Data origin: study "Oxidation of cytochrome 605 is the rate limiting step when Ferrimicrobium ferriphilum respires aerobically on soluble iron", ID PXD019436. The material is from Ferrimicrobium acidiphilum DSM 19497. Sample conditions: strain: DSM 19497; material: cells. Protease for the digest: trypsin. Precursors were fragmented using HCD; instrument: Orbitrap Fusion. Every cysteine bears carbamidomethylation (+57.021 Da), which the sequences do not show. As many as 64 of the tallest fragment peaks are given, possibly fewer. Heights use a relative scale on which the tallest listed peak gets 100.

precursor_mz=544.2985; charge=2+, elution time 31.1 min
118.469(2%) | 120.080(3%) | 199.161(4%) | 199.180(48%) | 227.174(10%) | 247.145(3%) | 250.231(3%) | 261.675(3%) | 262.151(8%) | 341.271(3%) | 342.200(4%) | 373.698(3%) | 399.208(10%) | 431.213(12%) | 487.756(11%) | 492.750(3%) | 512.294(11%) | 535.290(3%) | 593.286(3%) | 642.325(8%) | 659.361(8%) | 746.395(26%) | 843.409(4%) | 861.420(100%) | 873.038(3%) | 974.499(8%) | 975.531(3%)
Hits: {"LIDSFLHSR": 0.99}
PTMs: none; Molecular formula: C49H78N14O14; Intensity explained: 90%; Backbone bonds with an ion: 7 of 8; Protein: Cytochrome c oxidase caa3 assembly factor (FEAC_03470, A0A0D8FXM7); Protein positions: 116-124; Taxon: Ferrimicrobium acidiphilum; Observed mass: 1086.582 Da; Residues the ladder does not order: S8-R9
Fragment assignments: 861.420 [y7] | 199.180 [a2] | 746.395 [y6] | 431.213 [y7(2+)] | 512.294 [y4] | 487.756 [y8(2+)] | 227.174 [b2] | 399.208 [y3] | 642.325 [y5-NH3] | 974.499 [y8] | 659.361 [y5] | 262.151 [y2] | 843.409 [y7-H2O] | 342.200 [b3] | 373.698 [y6(2+)] | 120.080 [F immonium] | 535.290 [precursor-H2O(2+)]